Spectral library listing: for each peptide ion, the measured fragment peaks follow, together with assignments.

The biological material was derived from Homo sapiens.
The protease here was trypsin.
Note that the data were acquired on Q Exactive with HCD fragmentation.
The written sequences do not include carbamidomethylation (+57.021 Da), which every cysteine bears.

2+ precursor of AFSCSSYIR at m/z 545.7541
84.082 23
86.097 66 imm L/I
105.066 82
120.081 580 imm F
129.102 27
133.043 41 imm C(cam)
136.076 16 imm Y
175.119 91 y1
178.053 15
191.118 801 a2
207.113 23 FS-CO internal
210.025 20
213.033 26
219.113 309 b2
220.075 28 SC-CO internal
235.106 38 FS internal
248.070 80 SC internal
288.202 26 y2
304.163 22 y5-H2O++
305.161 17
306.144 45 b3
338.675 21
377.130 12
382.190 91
393.183 59 y6++
427.693 35 y7-H2O++
427.954 16
436.700 53 y7++
451.268 39 y3
501.229 71 y8-H2O++
510.237 34 y8++
536.748 52 precursor-H2O++
538.297 128 y4
625.330 383 y5
785.360 269 y6
854.380 43 y7-H2O
855.369 17 y7-NH3
872.392 999 y7
882.377 25
1019.455 20 y8
Conf.: 99%

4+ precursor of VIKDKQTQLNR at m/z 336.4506
98.061 78
100.040 101
100.076 159
101.071 209 imm Q
102.055 110
110.071 539
112.087 183 imm R-NH3
124.112 114
128.082 270
129.066 105
129.102 999
130.086 180
146.093 79
147.113 174
157.097 81
165.031 104
175.119 367 y1
185.165 297 a2
226.118 108
231.125 77
257.161 99
258.144 159
272.135 133 y2-NH3
272.168 140
286.511 109
289.162 548 y2
293.159 180
293.651 100
311.842 81
315.841 90
331.191 100
394.894 88
402.247 368 y3
409.568 125
415.245 80 y10+++
488.259 83
501.770 117 y8++
513.280 134 y4-NH3
557.306 151 y9-NH3++
565.819 157 y9++
Conf.: 99%